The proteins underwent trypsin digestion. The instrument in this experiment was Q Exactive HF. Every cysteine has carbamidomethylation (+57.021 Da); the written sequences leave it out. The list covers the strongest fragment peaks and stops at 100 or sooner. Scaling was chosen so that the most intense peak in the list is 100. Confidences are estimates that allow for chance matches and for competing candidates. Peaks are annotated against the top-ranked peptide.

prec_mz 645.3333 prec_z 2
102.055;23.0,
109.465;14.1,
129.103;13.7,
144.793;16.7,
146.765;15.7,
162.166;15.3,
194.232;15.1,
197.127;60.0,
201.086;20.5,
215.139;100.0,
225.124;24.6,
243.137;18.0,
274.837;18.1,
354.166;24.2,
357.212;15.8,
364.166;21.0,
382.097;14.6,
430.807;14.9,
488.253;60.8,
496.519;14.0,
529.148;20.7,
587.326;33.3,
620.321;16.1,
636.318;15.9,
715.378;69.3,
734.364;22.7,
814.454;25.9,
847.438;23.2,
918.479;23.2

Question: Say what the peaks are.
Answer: y3 = 364.166, y5 = 620.321, y6 = 734.364, y7 = 847.438, y8 = 918.479, b2 = 243.137, y1-H2O = 129.103, b2-H2O = 225.124, b3-H2O = 354.166, a1 = 102.055, a2 = 215.139, prec-H2O++ = 636.318, int. EA = 201.086

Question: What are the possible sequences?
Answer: ELEALNKQCGK - 90%